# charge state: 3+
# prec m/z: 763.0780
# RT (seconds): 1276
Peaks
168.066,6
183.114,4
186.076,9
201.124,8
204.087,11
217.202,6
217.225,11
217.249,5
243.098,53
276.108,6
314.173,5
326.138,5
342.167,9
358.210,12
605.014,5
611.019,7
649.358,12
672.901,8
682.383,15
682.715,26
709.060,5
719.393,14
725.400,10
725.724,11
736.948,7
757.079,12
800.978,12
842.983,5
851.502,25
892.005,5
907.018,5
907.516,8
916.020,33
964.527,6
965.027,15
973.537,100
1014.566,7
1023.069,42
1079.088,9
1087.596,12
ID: (ac)-AEVDETQKKKRAFRKFTY, probability 0.90
Chemical formula: C103H163N29O30
Cleavages seen: 8 of 17
From protein: 40S ribosomal protein S15 (HERILL_LOCUS1329, A0A7R8YLZ1)
Position in protein: 2-19
Species: Hermetia illucens
Residues the ladder does not order: K9-Y18
Marked peaks: {"y15++": 973.54, "b2": 243.10, "y16++": 1023.07, "y14++": 916.02, "y16+++ iso1": 682.72, "y13++": 851.50, "y15-NH3++": 965.03, "y16+++": 682.38, "y17++": 1087.60, "internal TQK": 358.21, "y12++": 800.98, "y15+++": 649.36, "precursor-H2O+++": 757.08, "y17+++": 725.40, "b3": 342.17, "y17-NH3++": 1079.09, "y14-NH3++": 907.52, "y10++": 672.90, "y11++": 736.95, "y16-NH3++": 1014.57, "y15-H2O++": 964.53, "a3": 314.17, "y14-H2O++": 907.02, "y13-NH3++": 842.98}

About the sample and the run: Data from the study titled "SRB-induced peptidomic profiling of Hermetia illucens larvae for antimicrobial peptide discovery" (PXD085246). The sample is from Hermetia illucens. Experimental condition: material: whole larvae; time: fifth-instar larvae, 24 h after challenge; treatment: untreated control; extract: 8 M urea lysate, ultrafiltration filtrate (peptides). Was there a digestion step? No, the peptides were measured without protease treatment. Note that the data were acquired on Q Exactive HF-X with HCD fragmentation.